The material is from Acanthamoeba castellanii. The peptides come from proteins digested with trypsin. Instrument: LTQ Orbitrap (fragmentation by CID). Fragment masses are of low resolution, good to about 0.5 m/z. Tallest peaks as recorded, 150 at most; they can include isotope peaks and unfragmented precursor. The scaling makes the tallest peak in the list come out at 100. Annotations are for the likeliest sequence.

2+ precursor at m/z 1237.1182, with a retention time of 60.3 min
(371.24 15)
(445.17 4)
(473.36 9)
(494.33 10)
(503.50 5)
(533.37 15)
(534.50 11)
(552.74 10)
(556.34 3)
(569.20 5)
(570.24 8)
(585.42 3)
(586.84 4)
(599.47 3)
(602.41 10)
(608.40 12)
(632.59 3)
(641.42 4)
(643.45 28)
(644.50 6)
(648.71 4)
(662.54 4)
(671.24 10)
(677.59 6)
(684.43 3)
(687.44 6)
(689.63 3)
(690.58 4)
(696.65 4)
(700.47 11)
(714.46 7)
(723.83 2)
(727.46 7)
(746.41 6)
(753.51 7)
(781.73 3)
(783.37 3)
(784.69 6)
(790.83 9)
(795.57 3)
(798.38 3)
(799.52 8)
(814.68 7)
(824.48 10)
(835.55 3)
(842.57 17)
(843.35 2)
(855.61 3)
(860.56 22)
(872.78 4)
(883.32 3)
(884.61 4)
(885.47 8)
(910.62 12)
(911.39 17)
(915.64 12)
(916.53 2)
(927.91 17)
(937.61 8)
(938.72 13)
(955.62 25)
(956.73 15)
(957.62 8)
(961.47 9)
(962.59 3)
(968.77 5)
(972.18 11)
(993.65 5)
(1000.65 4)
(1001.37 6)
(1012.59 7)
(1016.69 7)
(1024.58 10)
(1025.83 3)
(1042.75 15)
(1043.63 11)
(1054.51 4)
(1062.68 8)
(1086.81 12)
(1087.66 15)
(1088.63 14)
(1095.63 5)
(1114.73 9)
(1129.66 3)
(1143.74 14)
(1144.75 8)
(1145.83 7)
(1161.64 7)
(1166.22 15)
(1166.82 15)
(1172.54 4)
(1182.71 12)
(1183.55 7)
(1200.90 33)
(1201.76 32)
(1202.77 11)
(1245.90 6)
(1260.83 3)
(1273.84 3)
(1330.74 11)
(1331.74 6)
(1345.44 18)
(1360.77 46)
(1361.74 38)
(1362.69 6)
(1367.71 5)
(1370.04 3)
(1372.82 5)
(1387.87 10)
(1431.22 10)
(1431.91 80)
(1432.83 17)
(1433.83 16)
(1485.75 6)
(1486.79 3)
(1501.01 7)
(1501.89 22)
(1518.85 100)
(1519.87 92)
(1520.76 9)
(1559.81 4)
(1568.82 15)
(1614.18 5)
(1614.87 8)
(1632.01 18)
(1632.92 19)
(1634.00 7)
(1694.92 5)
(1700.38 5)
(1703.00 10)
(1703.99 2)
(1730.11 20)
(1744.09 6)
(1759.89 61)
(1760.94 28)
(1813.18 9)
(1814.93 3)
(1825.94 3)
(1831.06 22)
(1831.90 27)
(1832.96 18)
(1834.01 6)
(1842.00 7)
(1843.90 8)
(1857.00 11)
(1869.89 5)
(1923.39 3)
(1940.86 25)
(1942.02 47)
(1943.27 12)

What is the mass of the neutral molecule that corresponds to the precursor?
Neutral mass = 2 × (m/z − 1.00728) = 2472.222 Da.

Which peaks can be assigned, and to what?
473.36 is b5+ | 533.37 is y4+ | 632.59 is y5+ | 643.45 is b7+ | 644.50 is b7+ M+1 | 714.46 is b8+ | 753.51 is b9-H2O+ | 824.48 is b10-H2O+ | 842.57 is b10+ | 860.56 is y7+ | 937.61 is b11-H2O+ | 955.62 is b11+ | 956.73 is b11+ M+1 | 1024.58 is b12-H2O+ | 1042.75 is b12+ | 1043.63 is b12+ M+1 | 1086.81 is y9+ | 1095.63 is b13-H2O+ | 1143.74 is y10+ | 1144.75 is y10+ M+1 | 1166.22 is y23++ | 1182.71 is y11-H2O+ | 1183.55 is y11-H2O+ M+1 | 1200.90 is y11+ | 1273.84 is b14+ | 1330.74 is b15+ | 1331.74 is b15+ M+1 | 1360.77 is y12+ | 1361.74 is y12+ M+1 | 1387.87 is b16+ | 1431.91 is y13+ | 1432.83 is y13+ M+1 | 1518.85 is y14+ | 1519.87 is y14+ M+1 | 1614.87 is y15-NH3+ | 1632.01 is y15+ | 1632.92 is y15+ M+1 | 1703.00 is y16+ | 1703.99 is y16+ M+1 | 1759.89 is y17+ | 1760.94 is y17+ M+1 | 1831.06 is y18+ | 1831.90 is y18+ M+1 | 1842.00 is b20+

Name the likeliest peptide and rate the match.
AAC[Carbamidomethyl]AVGIAGAISAC[Carbamidomethyl]GGPEDLVC[Carbamidomethyl]ILK
Match confidence: 99%

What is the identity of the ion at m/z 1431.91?
At m/z 1431.91: y13+, corresponding to the last 13 residues (ACGGPEDLVCILK), charge 1+.

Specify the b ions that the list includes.
b5, b7, b8, b10, b11, b12, b14, b15, b16 and b20.

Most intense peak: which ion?
m/z 1518.85 is y14+: the last 14 residues (SACGGPEDLVCILK), charge 1+.

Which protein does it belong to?
Acanthaporin domain-containing protein (ACA1_154230, L8GZX0), residues 116 to 140.